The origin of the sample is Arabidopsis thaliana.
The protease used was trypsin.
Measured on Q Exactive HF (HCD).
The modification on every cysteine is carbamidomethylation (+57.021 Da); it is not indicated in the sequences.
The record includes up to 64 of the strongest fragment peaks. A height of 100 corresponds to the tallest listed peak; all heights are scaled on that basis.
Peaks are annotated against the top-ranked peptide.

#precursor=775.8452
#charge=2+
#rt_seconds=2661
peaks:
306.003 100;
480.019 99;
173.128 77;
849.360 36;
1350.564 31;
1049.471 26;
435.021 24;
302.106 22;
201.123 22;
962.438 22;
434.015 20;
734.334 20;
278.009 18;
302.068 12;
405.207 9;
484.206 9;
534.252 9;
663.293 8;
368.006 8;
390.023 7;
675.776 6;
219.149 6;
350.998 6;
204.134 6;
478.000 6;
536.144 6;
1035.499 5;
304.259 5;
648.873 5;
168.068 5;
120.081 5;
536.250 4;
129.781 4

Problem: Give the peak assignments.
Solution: 173.128 is a2 | 201.123 is b2 | 204.134 is y2 | 405.207 is y4 | 484.206 is b5-H2O | 534.252 is y5 | 663.293 is y6 | 675.776 is y13^2 | 734.334 is y7 | 849.360 is y8 | 962.438 is y9 | 1049.471 is y10 | 1350.564 is y13

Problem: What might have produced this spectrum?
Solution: SLDGESLDAEENSGK (99%)

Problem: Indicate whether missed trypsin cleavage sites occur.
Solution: Missed sites: 0.